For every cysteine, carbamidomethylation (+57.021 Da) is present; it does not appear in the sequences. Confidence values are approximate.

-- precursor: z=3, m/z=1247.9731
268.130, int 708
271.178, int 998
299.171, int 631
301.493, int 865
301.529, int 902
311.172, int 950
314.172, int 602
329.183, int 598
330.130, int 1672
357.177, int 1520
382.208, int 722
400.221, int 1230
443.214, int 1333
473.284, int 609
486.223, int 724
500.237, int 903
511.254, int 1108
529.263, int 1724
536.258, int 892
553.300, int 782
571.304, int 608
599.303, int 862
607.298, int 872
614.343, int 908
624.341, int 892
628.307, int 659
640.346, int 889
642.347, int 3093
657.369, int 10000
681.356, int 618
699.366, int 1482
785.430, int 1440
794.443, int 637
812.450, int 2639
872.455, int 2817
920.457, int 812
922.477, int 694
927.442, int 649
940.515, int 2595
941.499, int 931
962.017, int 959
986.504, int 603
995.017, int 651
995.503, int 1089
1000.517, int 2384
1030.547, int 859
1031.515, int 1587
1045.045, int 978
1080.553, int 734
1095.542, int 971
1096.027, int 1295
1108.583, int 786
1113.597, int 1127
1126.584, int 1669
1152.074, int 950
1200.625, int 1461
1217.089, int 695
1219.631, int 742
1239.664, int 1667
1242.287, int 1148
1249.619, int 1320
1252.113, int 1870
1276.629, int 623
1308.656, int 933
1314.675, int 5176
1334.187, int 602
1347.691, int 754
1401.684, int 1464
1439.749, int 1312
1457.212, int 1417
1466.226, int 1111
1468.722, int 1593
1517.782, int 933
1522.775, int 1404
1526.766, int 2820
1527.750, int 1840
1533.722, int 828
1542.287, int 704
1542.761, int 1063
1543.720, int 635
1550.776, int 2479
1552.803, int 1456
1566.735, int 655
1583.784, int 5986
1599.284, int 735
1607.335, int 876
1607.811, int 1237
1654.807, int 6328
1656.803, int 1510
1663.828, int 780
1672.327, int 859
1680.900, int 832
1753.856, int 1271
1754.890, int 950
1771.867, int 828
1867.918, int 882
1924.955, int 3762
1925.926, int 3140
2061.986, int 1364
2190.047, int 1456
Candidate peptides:
#1 AKAEELGLQWIAEIGAHGNVAGPDNSLQSQPSNAIR	confident
PTMs: none; Molecular formula: C161H257N49O54; Monoisotopic mass: 3740.8870 Da; Mass error: +2.8 ppm; Order taken from the database: A1-K2, A12-E13, G15-A16, P23-D24, P31-S32, N33-R36
Fragment assignments:
y4	473.284
y6	657.369
y6^2	329.183
y7	785.430
y8	872.455
y9	1000.517
y10	1113.597
y11	1200.625
y12	1314.675
y14	1526.766
y15	1583.784
y16	1654.807
y17	1753.856
y18	1867.918
y19	1924.955
y20	2061.986
y20^2	1031.515
y22	2190.047
y22^2	1095.542
y23^2	1152.074
y25^2	1252.113
y26^2	1308.656
y27^2	1401.684
y30^2	1550.776
y31^2	1607.335
y34^2	1771.867
b3	271.178
b4	400.221
b5	529.263
b6	642.347
b7	699.366
b8	812.450
b9	940.515
b10	1126.584
b11	1239.664
b13	1439.749
b16	1680.900
b19^2	995.017
b22^2	1108.583
y6-NH3	640.346
y15-NH3	1566.735
y28-NH3^2	1457.212
y30-NH3^2	1542.287
b4-H2O	382.208
b5-H2O	511.254
b6-H2O	624.341
b7-H2O	681.356
b8-H2O	794.443
b19-NH3^2	986.504
p-NH3^3	1242.287
int GLQ	299.171
int IAE	314.172
int AEE	330.130
int AEEL	443.214

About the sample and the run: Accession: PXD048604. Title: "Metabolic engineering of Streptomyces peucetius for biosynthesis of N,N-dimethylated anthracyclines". Derived from Streptomyces peucetius subsp. caesius. The proteins had been digested by trypsin. Mass spectrometer Q Exactive HF, fragmentation HCD.